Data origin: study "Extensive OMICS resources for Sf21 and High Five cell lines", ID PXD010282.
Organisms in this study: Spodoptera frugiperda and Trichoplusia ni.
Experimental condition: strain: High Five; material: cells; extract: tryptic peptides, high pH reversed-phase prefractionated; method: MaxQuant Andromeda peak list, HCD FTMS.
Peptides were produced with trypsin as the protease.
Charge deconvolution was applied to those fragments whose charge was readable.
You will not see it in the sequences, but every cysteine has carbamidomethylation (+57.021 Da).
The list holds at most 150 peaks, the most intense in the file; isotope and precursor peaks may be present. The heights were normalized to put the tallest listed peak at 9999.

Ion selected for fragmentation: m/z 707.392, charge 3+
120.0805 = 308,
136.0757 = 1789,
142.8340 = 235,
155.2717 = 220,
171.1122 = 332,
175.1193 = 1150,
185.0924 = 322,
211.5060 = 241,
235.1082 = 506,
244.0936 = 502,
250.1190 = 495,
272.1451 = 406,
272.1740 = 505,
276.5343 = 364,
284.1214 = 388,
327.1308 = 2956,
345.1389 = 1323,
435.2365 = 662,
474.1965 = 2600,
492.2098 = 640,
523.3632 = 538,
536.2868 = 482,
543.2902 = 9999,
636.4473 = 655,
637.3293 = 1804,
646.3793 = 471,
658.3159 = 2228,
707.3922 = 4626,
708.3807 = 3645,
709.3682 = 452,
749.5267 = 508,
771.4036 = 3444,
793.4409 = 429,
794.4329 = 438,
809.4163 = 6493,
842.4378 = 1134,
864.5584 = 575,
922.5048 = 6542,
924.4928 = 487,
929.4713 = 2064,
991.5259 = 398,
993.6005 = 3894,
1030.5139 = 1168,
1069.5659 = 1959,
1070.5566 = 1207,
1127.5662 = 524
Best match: KPAILLLDEPTSALDPAAER, 99%
Modifications: none
Formula: C94H158N24O31
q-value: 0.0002
Protein: ABC-type xenobiotic transporter (LOC113507463, A0A7E5X0W0)
Precursor neutral mass: 2119.154 Da
Residues the ladder does not order: K1-L5, P16-E19
Marked peaks: 175.1193 [y1], 543.2902 [y5], 272.1451 [y5²⁺], 658.3159 [y6], 771.4036 [y7], 842.4378 [y8], 929.4713 [y9], 1030.5139 [y10], 1127.5662 [y11], 523.3632 [b5], 636.4473 [b6], 749.5267 [b7], 864.5584 [b8], 993.6005 [b9], 707.3922 [prec³⁺]